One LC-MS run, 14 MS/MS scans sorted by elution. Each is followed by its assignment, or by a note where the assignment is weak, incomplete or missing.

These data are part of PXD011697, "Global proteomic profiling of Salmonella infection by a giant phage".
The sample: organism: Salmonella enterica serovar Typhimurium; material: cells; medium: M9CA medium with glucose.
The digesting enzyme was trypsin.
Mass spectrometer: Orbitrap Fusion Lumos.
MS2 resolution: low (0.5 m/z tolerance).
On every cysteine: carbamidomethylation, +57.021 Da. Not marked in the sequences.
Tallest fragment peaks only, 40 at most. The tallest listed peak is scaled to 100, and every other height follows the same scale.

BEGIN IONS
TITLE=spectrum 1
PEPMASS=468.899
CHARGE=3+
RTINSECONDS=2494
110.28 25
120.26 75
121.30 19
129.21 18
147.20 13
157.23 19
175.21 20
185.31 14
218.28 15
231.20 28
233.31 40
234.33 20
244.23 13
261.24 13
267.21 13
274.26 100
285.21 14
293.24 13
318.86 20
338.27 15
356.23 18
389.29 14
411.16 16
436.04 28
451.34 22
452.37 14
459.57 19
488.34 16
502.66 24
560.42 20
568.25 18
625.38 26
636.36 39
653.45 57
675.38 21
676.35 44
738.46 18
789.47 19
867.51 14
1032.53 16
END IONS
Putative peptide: VGEDHEIHVDVR (prob. 0.99)
Theoretical neutral mass: 1403.6793 Da; Matched intensity: 38%; Backbone bonds with an ion: 10 of 11
Fragment matches:
175.21 y1
274.26 y2
389.29 y3
488.34 y4
625.38 y5
738.46 y6
867.51 y7
560.42 y9++
653.45 y11++
436.04 y11+++
157.23 b2
459.57 b8++
129.21 a2

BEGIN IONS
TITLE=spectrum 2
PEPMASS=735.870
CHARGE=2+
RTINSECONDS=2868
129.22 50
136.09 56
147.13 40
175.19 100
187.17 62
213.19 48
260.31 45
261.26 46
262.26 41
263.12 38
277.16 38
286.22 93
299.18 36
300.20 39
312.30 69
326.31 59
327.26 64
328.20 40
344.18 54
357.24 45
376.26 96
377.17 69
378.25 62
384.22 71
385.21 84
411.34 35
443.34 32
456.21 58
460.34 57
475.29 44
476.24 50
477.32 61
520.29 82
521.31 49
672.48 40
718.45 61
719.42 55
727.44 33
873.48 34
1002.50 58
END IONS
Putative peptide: GEVALENTHPFTR (prob. 0.90)
Theoretical neutral mass: 1469.7263 Da; Matched intensity: 17%; Backbone bonds with an ion: 5 of 12
Fragment matches:
175.19 y1
520.29 y4
187.17 b2
286.22 b3
357.24 b4

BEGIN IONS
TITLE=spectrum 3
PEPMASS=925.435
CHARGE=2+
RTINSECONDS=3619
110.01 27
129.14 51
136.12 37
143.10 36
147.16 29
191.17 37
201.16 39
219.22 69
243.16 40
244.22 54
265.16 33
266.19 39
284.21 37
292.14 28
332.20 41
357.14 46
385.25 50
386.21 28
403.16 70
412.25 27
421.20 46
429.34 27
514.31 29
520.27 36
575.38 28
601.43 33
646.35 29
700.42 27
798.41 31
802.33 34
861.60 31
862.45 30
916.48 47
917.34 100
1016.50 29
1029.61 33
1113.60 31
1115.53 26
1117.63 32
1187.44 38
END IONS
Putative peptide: SMLENVM[Oxidation]LTDSVETHK (prob. 0.99)
Theoretical neutral mass: 1848.8598 Da; Matched intensity: 37%; Backbone bonds with an ion: 9 of 15
Fragment matches:
147.16 y1
284.21 y2
385.25 y3
514.31 y4
700.42 y6
1029.61 y9
219.22 b2
332.20 b3
575.38 b5
129.14 y1-H2O
266.19 y2-H2O
201.16 b2-H2O
191.17 a2
646.35 a6
110.01 imm. H

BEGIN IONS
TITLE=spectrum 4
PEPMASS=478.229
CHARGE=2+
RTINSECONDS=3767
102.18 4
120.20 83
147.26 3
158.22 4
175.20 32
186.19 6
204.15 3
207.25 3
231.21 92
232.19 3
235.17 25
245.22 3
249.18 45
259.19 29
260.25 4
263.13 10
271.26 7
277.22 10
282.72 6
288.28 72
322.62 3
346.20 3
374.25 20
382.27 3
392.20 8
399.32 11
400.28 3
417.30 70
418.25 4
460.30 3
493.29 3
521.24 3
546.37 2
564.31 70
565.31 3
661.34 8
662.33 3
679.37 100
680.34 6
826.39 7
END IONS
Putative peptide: EFDFEIR (prob. 0.99)
Theoretical neutral mass: 954.4447 Da; Matched intensity: 78%; Backbone bonds with an ion: 6 of 6
Fragment matches:
175.20 y1
288.28 y2
417.30 y3
564.31 y4
282.72 y4++
679.37 y5
826.39 y6
277.22 b2
392.20 b3
158.22 y1-NH3
271.26 y2-NH3
399.32 y3-H2O
546.37 y4-H2O
661.34 y5-H2O
259.19 b2-H2O
374.25 b3-H2O
521.24 b4-H2O
102.18 a1
249.18 a2
120.20 imm. F
418.25 y3 iso1
565.31 y4 iso1
680.34 y5 iso1

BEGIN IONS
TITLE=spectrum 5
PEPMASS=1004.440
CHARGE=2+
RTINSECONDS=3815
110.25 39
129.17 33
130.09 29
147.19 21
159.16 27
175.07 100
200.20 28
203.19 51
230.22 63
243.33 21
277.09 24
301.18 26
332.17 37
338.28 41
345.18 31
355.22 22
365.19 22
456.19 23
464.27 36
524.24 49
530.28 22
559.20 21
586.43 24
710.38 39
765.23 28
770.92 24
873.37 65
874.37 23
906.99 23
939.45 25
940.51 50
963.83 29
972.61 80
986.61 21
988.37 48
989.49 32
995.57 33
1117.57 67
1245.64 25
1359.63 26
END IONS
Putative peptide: MAEM[Oxidation]GLNKEDYWWYR (prob. 0.99)
Theoretical neutral mass: 2006.8655 Da; Matched intensity: 48%; Backbone bonds with an ion: 11 of 14
Fragment matches:
338.28 y2
524.24 y3
710.38 y4
873.37 y5
988.37 y6
1117.57 y7
1245.64 y8
1359.63 y9
765.23 y11++
203.19 b2
332.17 b3
175.07 y1 or a2
559.20 y7++ or b10-H2O++
995.57 precursor-H2O++
159.16 imm. W
989.49 y6 iso1

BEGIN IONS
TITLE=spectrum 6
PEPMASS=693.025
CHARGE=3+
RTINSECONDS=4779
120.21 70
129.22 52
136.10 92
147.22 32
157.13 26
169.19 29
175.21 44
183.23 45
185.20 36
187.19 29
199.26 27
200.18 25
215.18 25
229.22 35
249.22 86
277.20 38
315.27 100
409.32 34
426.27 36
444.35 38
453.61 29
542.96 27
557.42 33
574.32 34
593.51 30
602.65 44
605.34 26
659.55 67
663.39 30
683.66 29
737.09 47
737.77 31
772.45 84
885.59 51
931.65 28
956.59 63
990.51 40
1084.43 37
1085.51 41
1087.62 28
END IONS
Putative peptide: YIASDIAQQMALSQIEPAK (prob. 0.99)
Theoretical neutral mass: 2076.0561 Da; Matched intensity: 45%; Backbone bonds with an ion: 10 of 18
Fragment matches:
147.22 y1
315.27 y3
444.35 y4
557.42 y5
772.45 y7
885.59 y8
956.59 y9
1087.62 y10
277.20 b2
663.39 b6
990.51 b9
129.22 y1-H2O
249.22 a2
136.10 imm. Y

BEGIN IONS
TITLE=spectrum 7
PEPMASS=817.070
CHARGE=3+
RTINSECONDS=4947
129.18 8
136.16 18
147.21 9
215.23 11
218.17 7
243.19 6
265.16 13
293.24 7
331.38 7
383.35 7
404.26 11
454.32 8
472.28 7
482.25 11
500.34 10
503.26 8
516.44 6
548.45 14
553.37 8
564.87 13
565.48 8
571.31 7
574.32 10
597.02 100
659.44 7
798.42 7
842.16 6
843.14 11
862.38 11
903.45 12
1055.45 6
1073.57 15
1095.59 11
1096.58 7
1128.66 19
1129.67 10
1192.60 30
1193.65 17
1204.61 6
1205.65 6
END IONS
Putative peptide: ELTGVAGCDVAIAPPEM[Oxidation]YIDLAK (prob. 0.90)
Theoretical neutral mass: 2448.1916 Da; Matched intensity: 66%; Backbone bonds with an ion: 10 of 22
Fragment matches:
147.21 y1
218.17 y2
331.38 y3
1095.59 y9
548.45 y9++
1192.60 y10
597.02 y10++
243.19 b2
500.34 b5
571.31 b6
903.45 b9
1073.57 b11
129.18 y1-H2O
383.35 b4-H2O
482.25 b5-H2O
553.37 b6-H2O
1055.45 b11-H2O
215.23 a2
472.28 a5
136.16 imm. Y
1096.58 y9 iso1
1193.65 y10 iso1

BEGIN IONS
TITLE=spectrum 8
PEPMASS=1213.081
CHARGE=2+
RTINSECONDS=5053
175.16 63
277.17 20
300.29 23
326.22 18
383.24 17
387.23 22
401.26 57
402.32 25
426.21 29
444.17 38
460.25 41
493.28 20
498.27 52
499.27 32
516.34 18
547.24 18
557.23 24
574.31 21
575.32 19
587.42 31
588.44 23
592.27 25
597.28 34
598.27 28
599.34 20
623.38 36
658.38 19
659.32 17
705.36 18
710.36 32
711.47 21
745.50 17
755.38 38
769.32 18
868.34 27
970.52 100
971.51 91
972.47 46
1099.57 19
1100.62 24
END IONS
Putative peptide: DTTSGIETLNFM[Oxidation]EPQSAADLIR (prob. 0.90)
Theoretical neutral mass: 2424.1479 Da; Matched intensity: 37%; Backbone bonds with an ion: 8 of 21
Fragment matches:
175.16 y1
401.26 y3
516.34 y4
587.42 y5
658.38 y6
745.50 y7
970.52 y9
1099.57 y10
383.24 y3-H2O
300.29 b3-H2O
387.23 b4-H2O
444.17 b5-H2O
557.23 b6-H2O
547.24 a6

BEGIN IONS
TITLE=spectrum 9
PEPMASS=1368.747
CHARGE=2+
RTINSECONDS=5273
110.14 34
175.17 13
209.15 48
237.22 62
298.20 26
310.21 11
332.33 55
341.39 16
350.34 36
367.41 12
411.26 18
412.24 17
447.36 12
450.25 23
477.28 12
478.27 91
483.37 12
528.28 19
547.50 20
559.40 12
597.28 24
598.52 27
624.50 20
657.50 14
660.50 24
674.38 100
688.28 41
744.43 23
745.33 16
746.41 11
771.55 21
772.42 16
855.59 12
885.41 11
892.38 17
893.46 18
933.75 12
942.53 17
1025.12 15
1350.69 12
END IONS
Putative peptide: HVLQPLPLSSPGILITQHMPPGFTR (prob. 0.50); else HVLQPLPLSSPAVIITQHMPPGFTR (prob. 0.40)
Different peptides fit this precursor.
Fragment matches (first sequence):
175.17 y1
674.38 y6
942.53 y8
1025.12 y19++
237.22 b2
350.34 b3
478.27 b4
688.28 b6
559.40 y5-H2O
332.33 b3-H2O
209.15 a2
450.25 a4
660.50 a6

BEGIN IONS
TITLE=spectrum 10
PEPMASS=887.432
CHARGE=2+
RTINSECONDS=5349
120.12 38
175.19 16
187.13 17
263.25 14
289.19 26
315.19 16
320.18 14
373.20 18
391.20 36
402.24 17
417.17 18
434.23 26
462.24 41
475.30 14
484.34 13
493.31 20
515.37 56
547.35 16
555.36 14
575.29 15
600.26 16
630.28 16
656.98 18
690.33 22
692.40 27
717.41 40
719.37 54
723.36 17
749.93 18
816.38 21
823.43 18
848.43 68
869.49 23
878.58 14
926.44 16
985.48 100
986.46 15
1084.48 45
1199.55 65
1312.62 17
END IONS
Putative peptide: AGFDAIDVHMSDLLGGR (prob. 0.99)
Theoretical neutral mass: 1772.8516 Da; Matched intensity: 79%; Backbone bonds with an ion: 14 of 16
Fragment matches:
175.19 y1
289.19 y3
402.24 y4
515.37 y5
630.28 y6
717.41 y7
848.43 y8
985.48 y9
493.31 y9++
1084.48 y10
1199.55 y11
600.26 y11++
1312.62 y12
656.98 y12++
692.40 y13++
749.93 y14++
823.43 y15++
391.20 b4
462.24 b5
575.29 b6
690.33 b7
926.44 b9
484.34 y9-H2O++
373.20 b4-H2O
434.23 a5
547.35 a6
878.58 precursor-H2O++
120.12 imm. F
986.46 y9 iso1

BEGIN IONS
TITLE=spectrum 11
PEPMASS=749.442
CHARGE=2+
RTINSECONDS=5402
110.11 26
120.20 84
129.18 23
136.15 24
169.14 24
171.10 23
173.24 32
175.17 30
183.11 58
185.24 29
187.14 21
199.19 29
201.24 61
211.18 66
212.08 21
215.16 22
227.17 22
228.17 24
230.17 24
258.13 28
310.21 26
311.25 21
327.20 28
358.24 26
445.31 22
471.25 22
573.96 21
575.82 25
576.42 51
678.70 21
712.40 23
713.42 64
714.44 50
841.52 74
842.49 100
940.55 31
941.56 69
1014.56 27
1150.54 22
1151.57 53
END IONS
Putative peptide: SLFPLVGAPGVTALR (prob. 0.99)
Theoretical neutral mass: 1496.8715 Da; Matched intensity: 33%; Backbone bonds with an ion: 7 of 14
Fragment matches:
175.17 y1
713.42 y7
841.52 y9
940.55 y10
575.82 y12++
201.24 b2
445.31 b4
183.11 b2-H2O
173.24 a2
120.20 imm. F

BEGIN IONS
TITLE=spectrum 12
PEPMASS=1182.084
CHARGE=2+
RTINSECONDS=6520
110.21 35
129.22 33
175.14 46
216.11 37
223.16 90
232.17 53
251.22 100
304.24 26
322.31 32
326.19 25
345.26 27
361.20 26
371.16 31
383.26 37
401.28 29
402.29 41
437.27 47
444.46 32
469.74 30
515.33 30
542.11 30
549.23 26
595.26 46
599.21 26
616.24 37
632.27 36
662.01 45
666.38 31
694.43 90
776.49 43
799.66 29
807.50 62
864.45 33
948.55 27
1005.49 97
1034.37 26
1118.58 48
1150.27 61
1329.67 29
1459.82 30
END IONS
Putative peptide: NTMDNGATVLDILGGDNFIGLGR (prob. 0.99)
Theoretical neutral mass: 2362.1587 Da; Matched intensity: 33%; Backbone bonds with an ion: 11 of 22
Fragment matches:
175.14 y1
232.17 y2
345.26 y3
402.29 y4
515.33 y5
776.49 y7
948.55 y9
1005.49 y10
1118.58 y11
1459.82 y14
216.11 b2
1329.67 y13-NH3
616.24 b6-NH3 or y12++

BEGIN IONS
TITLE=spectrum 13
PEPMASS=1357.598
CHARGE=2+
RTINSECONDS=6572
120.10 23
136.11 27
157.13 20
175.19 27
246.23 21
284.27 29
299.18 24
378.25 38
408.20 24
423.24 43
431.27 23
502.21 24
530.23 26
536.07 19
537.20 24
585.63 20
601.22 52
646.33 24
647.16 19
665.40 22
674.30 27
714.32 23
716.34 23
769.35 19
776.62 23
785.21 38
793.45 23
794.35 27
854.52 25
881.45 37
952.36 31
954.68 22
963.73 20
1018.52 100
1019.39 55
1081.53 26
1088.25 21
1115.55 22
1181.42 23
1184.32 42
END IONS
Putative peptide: DEDGLAIDFEIEGEYPQFGNNDAR (prob. 0.90)
Theoretical neutral mass: 2713.1780 Da; Matched intensity: 40%; Backbone bonds with an ion: 9 of 23
Fragment matches:
175.19 y1
246.23 y2
646.33 y6
793.45 y7
1018.52 y9
1181.42 y10
530.23 b5
601.22 b6
714.32 b7
157.13 y1-H2O
502.21 a5
120.10 imm. F
136.11 imm. Y
1019.39 y9 iso1

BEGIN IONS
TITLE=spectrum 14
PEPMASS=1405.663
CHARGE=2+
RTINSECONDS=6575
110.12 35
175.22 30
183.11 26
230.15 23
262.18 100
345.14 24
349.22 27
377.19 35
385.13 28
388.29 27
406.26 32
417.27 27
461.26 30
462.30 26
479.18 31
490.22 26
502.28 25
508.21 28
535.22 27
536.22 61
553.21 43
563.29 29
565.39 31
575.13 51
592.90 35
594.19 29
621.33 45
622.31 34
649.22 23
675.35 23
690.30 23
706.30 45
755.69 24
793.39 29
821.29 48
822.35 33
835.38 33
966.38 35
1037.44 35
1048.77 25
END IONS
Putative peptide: GFSNFIDPLSPDELAGLAMESEIDSR (prob. 0.90)
Theoretical neutral mass: 2809.3116 Da; Matched intensity: 41%; Backbone bonds with an ion: 10 of 25
Fragment matches:
175.22 y1
262.18 y2
377.19 y3
490.22 y4
706.30 y6
835.38 y7
966.38 y8
1037.44 y9
406.26 b4
553.21 b5
388.29 b4-H2O
535.22 b5-H2O
536.22 b5-NH3
649.22 b6-NH3